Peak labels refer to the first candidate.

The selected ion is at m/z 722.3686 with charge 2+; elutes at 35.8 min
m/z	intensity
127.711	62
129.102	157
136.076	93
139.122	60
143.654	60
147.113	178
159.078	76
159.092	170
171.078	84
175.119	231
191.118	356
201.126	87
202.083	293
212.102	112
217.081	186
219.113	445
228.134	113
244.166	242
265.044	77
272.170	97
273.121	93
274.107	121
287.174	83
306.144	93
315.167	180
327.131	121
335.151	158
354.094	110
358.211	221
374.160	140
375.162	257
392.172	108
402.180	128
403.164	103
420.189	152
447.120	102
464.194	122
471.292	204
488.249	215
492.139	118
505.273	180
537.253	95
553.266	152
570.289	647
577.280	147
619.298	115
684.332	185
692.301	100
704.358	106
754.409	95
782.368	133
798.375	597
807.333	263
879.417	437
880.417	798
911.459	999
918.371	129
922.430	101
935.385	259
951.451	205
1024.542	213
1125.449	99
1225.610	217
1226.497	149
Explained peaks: 147.113 -> y1, 244.166 -> y2, 358.211 -> y3, 570.289 -> y5, 684.332 -> y6, 798.375 -> y7, 911.459 -> y8, 1024.542 -> y9, 1225.610 -> y11, 219.113 -> b2, 306.144 -> b3, 420.189 -> b4, 129.102 -> y1-H2O, 553.266 -> y5-NH3, 402.180 -> b4-H2O, 403.164 -> b4-NH3, 191.118 -> a2, 273.121 -> int. ASN, 315.167 -> int. SNI, 327.131 -> int. NPD
Proposed peptide: FASNIINNPDNPK
Confidence: almost certain
Calculated monoisotopic mass: 1442.7154 Da
Precursor neutral mass: 1442.723 Da
Residues the ladder does not order: F1-A2, P9-D10

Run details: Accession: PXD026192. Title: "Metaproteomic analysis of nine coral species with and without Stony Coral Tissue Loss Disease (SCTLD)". The sample: organism: Colpophyllia natans; material: coral nubbin (tissue with skeleton). The digest was prepared with trypsin. The instrument in this experiment was Orbitrap Fusion Lumos.